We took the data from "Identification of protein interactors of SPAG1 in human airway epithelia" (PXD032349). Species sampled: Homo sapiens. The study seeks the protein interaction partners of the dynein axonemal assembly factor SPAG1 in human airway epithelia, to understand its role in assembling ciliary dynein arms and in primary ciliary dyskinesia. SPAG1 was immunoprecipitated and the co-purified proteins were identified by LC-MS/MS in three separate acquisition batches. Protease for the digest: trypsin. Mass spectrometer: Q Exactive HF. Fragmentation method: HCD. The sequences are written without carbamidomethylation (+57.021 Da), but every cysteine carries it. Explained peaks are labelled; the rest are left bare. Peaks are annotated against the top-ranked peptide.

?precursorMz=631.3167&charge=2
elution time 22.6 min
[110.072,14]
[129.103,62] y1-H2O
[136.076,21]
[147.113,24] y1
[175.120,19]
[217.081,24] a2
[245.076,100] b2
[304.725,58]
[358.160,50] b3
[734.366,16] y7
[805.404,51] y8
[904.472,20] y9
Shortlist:
1. DELVAGSQESVK, probability 90%
Modifications: none
Formula: C52H88N14O22
Precursor error: -0.7 ppm
Explained intensity: 76%
Precursor neutral mass: 1260.619 Da